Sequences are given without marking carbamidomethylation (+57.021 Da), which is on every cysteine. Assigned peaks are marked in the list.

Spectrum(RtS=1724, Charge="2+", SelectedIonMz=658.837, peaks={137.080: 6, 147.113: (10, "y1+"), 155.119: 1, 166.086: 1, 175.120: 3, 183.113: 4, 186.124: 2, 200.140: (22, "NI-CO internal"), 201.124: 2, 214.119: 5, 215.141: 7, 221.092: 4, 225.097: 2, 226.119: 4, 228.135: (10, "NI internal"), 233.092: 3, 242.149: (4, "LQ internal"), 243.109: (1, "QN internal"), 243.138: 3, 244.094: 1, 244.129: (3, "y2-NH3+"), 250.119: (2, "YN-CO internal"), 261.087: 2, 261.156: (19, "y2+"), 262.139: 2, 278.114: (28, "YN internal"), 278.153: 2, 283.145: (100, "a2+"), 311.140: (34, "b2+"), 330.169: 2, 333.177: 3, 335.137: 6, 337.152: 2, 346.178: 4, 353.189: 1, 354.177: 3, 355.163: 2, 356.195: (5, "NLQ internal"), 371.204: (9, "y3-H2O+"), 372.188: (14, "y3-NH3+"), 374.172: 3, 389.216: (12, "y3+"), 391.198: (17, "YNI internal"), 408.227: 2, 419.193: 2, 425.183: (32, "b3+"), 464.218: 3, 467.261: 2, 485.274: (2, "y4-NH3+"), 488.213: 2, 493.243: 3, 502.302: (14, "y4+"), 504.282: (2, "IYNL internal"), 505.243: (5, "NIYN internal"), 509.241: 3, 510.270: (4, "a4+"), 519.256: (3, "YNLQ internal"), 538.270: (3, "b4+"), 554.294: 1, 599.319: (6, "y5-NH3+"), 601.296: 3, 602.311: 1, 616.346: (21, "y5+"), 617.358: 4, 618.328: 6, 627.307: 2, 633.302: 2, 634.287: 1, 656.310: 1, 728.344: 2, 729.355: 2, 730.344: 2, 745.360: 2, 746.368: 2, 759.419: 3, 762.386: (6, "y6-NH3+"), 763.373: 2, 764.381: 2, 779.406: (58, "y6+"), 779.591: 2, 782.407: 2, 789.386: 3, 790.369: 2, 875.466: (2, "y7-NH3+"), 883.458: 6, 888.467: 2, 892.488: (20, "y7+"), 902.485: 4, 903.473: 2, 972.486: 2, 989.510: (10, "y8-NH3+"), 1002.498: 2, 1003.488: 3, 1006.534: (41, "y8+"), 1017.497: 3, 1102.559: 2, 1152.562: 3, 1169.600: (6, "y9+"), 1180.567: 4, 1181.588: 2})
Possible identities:
- FYNIYNLQNK, probability 0.99
Modified residues: none; Calculated mass: 1315.6561 Da; Bonds covered: 9 of 9; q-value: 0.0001; Measured neutral mass: 1315.659 Da

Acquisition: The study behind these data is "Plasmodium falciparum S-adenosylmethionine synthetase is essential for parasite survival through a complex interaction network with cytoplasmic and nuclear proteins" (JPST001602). Recorded for this sample: organism: Plasmodium falciparum; strain: NF54; extract: streptavidin pull-down of biotinylated proteins; method: nanoLC-MS/MS Orbitrap Exploris 480 DDA positive mode. Enzymatic digestion was performed using trypsin. Fragmentation was carried out by HCD.